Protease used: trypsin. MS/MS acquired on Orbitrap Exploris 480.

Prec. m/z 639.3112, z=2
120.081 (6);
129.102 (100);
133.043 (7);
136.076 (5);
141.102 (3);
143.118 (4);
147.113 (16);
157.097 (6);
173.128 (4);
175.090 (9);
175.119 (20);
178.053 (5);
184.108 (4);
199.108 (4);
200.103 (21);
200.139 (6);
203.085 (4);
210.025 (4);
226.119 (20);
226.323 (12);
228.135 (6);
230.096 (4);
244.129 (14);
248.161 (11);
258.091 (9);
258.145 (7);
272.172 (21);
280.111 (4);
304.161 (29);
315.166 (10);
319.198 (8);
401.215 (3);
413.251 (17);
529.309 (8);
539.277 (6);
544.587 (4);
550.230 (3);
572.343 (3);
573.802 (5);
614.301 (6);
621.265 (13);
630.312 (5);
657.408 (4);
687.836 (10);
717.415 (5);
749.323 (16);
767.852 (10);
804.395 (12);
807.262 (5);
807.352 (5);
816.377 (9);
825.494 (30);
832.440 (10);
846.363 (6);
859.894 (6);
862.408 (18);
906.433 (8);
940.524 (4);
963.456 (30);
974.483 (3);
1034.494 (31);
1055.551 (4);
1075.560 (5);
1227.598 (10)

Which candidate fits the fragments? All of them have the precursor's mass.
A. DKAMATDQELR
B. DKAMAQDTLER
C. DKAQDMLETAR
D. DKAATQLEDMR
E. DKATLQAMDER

E fits best. Matched b and y fragment ions: 5 for A, 6 for B, 5 for C, 6 for D and 10 for E.

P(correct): 99%
Assigned peaks: 175.119 [y1]; 226.119 [b2-18]; 244.129 [b2]; 304.161 [y2]; 315.166 [b3]; 550.230 [y4]; 621.265 [y5]; 630.312 [p-18^2+]; 749.323 [y6]; 862.408 [y7]; 963.456 [y8]; 1034.494 [y9]